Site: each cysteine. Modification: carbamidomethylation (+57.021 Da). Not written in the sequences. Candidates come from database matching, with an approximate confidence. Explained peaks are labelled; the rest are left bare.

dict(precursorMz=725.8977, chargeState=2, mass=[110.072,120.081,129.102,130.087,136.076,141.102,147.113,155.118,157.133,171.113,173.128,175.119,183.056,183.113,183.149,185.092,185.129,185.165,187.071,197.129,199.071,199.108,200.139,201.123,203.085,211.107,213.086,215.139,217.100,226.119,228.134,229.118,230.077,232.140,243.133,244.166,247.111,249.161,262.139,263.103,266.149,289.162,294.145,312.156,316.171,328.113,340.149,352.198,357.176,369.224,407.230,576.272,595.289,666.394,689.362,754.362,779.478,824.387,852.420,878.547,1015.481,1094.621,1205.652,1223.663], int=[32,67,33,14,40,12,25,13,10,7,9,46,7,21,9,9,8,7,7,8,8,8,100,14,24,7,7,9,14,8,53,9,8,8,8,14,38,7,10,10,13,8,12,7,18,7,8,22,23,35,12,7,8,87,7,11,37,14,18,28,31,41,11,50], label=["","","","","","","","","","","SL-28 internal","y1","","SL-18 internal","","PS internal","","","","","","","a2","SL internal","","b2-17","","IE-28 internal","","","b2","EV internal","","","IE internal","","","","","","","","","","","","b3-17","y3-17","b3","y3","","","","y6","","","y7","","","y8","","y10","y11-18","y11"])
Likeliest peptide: NIESEVLPSLPPR
Match confidence: 99%
Also possible: none
Elemental formula: C64H107N17O21 | Error: -1.3 ppm | Explained intensity: 49% | Bonds covered: 7 of 12 | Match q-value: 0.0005 | Precursor neutral mass: 1449.781 Da | Order not shown by the fragments: N1-I2, S4-E5, P8-L10

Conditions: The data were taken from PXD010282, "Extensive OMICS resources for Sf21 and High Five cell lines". The study covers Spodoptera frugiperda and Trichoplusia ni. Sample details: strain: Sf21; material: cells; extract: tryptic peptides, high pH reversed-phase prefractionated; method: MaxQuant Andromeda peak list, HCD FTMS. Digested with trypsin. Fragment peaks have been charge-reduced to 1+ wherever their charge could be determined.